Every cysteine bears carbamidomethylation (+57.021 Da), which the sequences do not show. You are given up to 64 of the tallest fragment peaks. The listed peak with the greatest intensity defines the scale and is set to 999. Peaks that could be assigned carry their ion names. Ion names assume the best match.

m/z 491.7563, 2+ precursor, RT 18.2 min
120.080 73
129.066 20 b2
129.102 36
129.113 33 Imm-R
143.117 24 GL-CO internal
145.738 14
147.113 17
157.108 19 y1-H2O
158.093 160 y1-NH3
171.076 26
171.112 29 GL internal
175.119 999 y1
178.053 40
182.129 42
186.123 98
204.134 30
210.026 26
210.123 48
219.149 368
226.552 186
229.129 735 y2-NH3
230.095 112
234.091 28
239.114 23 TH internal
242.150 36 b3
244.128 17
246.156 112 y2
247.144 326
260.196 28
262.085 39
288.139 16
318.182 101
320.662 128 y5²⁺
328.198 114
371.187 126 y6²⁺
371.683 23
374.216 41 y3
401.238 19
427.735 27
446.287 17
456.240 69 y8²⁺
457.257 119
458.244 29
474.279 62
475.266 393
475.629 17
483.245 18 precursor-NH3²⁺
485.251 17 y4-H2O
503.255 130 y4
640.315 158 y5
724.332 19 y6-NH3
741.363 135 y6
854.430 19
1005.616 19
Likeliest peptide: AGLTHEQAR, probability 0.99
Modified residues: none | Chemical formula: C40H67N15O14 | Calculated monoisotopic mass: 981.4992 Da | Mass error: -1.2 ppm | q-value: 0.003 | From protein: Ribonuclease Y (rny, H9UDW2) | Taxon: Fervidobacterium pennivorans | Order not shown by the fragments: none

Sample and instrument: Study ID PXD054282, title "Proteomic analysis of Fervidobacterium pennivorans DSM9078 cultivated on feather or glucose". This one is from Fervidobacterium pennivorans DSM 9078. Sample conditions: strain: DSM 9078; genome: CP003260. Proteolysis was carried out with trypsin. Instrument for these spectra: Orbitrap Exploris 480.